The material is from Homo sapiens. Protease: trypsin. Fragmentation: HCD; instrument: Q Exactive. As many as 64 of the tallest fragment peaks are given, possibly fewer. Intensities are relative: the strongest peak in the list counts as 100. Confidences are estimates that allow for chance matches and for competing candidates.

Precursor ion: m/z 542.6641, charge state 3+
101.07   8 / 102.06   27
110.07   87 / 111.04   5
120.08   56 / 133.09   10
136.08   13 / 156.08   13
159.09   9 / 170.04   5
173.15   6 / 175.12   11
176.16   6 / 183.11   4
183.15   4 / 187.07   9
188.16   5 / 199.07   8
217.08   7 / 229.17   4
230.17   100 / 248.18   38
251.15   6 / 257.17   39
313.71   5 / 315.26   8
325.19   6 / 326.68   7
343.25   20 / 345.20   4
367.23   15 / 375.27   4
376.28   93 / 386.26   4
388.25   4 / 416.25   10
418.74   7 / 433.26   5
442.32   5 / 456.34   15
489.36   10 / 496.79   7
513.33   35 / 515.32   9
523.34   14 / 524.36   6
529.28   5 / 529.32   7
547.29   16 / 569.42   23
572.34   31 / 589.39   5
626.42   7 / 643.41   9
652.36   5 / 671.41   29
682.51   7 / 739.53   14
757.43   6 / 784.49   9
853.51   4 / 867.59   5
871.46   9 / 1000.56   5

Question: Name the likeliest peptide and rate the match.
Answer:
1) [TMT6plex]-WVGVLSELHK[TMT6plex], very high, 99%

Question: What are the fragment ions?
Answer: 376.28 -> y1, 513.33 -> y2, 257.17 -> y2++, 626.42 -> y3, 313.71 -> y3++, 416.25 -> b1, 515.32 -> b2, 572.34 -> b3, 671.41 -> b4, 784.49 -> b5, 1000.56 -> b7, 853.51 -> b6-H2O, 388.25 -> a1, 643.41 -> a4, 102.06 -> E immonium, 110.07 -> H immonium, 159.09 -> W immonium, 230.17 -> whole tag

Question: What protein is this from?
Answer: Serine/threonine-protein kinase MRCK alpha (CDC42BPA, Q5VT25), residues 1192 to 1201.